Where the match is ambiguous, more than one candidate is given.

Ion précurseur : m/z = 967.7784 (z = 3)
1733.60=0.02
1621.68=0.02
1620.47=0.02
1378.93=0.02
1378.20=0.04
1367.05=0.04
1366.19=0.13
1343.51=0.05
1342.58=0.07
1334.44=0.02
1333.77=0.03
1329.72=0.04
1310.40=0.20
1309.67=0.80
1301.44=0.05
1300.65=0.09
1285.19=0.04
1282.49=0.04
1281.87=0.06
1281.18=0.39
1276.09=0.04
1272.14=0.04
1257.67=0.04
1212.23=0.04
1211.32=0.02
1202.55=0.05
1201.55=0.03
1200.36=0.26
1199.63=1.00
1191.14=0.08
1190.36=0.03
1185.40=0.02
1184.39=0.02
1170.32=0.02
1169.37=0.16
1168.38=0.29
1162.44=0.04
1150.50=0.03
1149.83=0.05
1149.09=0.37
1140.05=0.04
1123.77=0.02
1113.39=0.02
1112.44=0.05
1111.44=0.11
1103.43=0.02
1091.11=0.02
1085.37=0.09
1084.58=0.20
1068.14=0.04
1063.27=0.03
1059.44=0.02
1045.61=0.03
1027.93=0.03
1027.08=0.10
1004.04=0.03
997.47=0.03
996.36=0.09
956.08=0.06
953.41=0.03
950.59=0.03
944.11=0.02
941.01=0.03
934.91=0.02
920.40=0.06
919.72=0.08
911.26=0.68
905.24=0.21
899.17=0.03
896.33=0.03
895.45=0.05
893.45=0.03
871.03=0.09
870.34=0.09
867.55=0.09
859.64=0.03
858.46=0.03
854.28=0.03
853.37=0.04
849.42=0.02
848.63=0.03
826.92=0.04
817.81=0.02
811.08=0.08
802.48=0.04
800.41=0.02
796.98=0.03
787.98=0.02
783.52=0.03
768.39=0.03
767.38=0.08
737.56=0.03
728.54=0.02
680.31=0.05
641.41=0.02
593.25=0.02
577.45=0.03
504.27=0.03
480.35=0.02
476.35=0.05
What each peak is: 504.27 = b5, 593.25 = y5, 680.31 = y6, 767.38 = y7, 768.39 = y7 isotope, 826.92 = y15++, 867.55 = b16++, 870.34 = y16++, 895.45 = y8, 896.33 = y8 isotope, 911.26 = y17-H2O++ or y17-NH3++, 919.72 = y17++, 996.36 = y9, 997.47 = y9 isotope, 1027.08 = y19++, 1063.27 = b10, 1084.58 = y20++, 1111.44 = y10, 1112.44 = y10 isotope, 1149.09 = y21++, 1162.44 = b11, 1168.38 = y11, 1169.37 = y11 isotope, 1199.63 = y22++, 1281.18 = y23++, 1300.65 = y24-H2O++, 1309.67 = y24++, 1366.19 = y25++, 1620.47 = b15, 1733.60 = b16
Possible identities:
#1 GILGYTEDDVVSSDFIGDTQSSIFDAK and a sodium ion in place of a proton (+21.982 Da), position not fixed by the fragments: good
Source protein: Glyceraldehyde-3-phosphate dehydrogenase (BEMITA_LOCUS8177, M9V879)
Neutral mass: 2900.313 Da

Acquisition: The sample was prepared from Bemisia tabaci. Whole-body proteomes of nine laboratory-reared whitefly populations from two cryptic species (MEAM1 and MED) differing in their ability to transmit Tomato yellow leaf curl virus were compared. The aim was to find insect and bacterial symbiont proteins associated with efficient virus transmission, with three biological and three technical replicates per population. Recorded for this sample: material: whole adult insects; medium: cotton seedlings. Protease: trypsin. The mass spectrometer was LTQ Orbitrap Velos. Low-resolution MS/MS; allow 0.5 m/z on fragment masses.